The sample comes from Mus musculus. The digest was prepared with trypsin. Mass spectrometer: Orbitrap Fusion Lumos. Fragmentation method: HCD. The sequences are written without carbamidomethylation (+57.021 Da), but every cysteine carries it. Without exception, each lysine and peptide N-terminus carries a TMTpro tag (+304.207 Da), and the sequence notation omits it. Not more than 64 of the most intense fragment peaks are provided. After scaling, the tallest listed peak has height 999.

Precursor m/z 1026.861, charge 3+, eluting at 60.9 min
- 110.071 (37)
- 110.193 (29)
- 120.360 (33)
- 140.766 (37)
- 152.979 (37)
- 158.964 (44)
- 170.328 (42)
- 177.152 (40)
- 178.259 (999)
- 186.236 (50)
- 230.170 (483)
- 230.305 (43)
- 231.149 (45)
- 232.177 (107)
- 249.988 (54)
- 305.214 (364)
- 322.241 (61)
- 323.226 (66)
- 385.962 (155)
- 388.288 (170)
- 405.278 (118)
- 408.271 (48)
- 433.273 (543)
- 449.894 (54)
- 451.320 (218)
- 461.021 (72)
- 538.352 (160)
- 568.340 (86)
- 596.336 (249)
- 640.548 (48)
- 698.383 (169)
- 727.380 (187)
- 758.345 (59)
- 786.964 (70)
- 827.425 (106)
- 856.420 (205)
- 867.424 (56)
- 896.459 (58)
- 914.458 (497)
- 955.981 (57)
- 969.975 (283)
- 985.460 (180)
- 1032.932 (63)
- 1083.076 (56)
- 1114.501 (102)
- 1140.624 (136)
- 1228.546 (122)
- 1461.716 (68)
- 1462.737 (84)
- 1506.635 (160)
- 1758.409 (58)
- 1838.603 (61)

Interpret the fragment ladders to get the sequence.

The precursor appears at m/z 1026.861 with charge 3+; its neutral mass is 3077.561 Da.

From the C-terminus, the y series, with water plus one proton (19.018) as its origin:
y1 451.320: +432.302 = K(+304.21)
y2 538.352: +87.032 = S
y3 698.383: +160.031 = C(+57.02)
y4 827.425: +129.042 = E
y5 914.458: +87.033 = S
y7 1140.624: +226.166 = a mass that would fit L/I + L/I
Delta (MH+ - last y): 1937.94 = an unresolved gap

b ladder, starting at 1.007 for a proton, read from the N-terminus:
b1 433.273: +432.266 = Q with the terminal +304.21
b2 596.336: +163.063 = Y
b3 727.380: +131.044 = M
b4 856.420: +129.040 = E
b5 985.460: +129.040 = E
b6 1114.501: +129.041 = E
b7 1228.546: +114.045 = N
b9 1506.635: +278.089 = a gap (could be D + Y, or F + M, or M + M(+15.99), in either order)

Across the two ladders, b 1506.635 to the complement of y 1140.624: 432.32 = K(+304.21)

Together the steps give QYMEEEN[278.089 Da]K[226.166 Da]SECSK, with each open stretch written as its mass.

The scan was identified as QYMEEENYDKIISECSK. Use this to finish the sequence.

278.089 = YD (calculated 278.090)
226.166 = II (calculated 226.168)
Whole peptide: calculated 3077.551 Da, measured 3077.561.

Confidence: firm
Fragment assignments:
| m/z | ion |
|---|---|
| 305.214 | cleaved tag |
| 405.278 | a1 |
| 433.273 | b1 |
| 451.320 | y1 |
| 538.352 | y2 |
| 568.340 | a2 |
| 596.336 | b2 |
| 698.383 | y3 |
| 727.380 | b3 |
| 786.964 | y8++ |
| 827.425 | y4 |
| 856.420 | b4 |
| 914.458 | y5 |
| 969.975 | b10++ |
| 985.460 | b5 |
| 1114.501 | b6 |
| 1140.624 | y7 |
| 1228.546 | b7 |
| 1506.635 | b9 |